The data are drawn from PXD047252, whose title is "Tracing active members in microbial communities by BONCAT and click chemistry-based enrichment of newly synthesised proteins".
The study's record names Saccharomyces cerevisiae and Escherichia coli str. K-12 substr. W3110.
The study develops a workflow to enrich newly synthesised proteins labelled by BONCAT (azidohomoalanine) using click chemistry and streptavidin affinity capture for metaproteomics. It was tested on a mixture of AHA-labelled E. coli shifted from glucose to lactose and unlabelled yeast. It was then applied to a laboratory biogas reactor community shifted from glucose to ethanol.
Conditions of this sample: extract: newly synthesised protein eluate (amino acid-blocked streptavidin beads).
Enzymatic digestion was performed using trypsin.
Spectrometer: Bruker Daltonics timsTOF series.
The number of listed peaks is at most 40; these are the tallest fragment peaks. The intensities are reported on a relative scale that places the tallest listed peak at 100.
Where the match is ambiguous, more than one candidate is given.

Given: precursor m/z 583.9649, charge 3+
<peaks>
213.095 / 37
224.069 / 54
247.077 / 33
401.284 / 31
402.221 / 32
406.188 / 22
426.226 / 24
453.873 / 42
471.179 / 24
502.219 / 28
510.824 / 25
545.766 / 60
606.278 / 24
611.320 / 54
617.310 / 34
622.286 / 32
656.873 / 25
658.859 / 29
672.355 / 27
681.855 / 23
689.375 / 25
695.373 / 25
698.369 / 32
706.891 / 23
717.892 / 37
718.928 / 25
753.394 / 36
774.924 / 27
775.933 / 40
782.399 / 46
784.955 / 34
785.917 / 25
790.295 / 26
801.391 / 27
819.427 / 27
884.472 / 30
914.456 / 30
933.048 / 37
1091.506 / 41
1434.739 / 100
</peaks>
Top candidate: WEGITRPYSAEDVVK [0.90]
Modified residues: none
Chemical formula: C79H120N20O25
Calculated mass: 1748.8733 Da
Explained intensity: 20%
Cleavages seen: 4 of 14
Protein: Isocitrate lyase (aceA, P0A9G6)
Residues: 20-34
Protein's organism: Escherichia coli
Annotated peaks: y13 1434.739 | b9^2 545.766 | y14^2 782.399 | y13^2 717.892 | y12^2 689.375